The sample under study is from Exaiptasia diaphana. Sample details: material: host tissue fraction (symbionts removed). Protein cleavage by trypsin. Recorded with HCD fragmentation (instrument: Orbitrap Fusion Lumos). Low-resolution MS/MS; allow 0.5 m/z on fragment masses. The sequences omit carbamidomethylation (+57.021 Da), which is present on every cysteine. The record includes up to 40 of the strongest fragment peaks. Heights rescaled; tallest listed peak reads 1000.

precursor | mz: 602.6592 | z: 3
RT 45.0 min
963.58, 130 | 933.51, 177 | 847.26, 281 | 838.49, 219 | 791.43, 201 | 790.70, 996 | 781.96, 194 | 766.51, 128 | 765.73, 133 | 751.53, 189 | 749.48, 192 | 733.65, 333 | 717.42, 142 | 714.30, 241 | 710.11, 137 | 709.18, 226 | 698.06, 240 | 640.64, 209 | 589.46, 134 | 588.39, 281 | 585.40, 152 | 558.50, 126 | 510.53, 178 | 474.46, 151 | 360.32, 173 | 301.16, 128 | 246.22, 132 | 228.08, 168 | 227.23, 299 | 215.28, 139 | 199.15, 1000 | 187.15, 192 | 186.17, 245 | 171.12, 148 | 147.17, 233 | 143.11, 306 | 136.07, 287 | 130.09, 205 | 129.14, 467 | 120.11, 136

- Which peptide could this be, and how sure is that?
  IINADTDDAKYIINVK
Est. probability: 0.99

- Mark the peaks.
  {"y1-H2O": 129.14, "immonium Y": 136.07, "y1": 147.17, "a2": 199.15, "b2": 227.23, "y2": 246.22, "y3": 360.32, "y11 2+": 640.64, "y12 2+": 698.06, "y13 2+": 733.65, "y6": 749.48, "y14 2+": 790.70, "y15 2+": 847.26}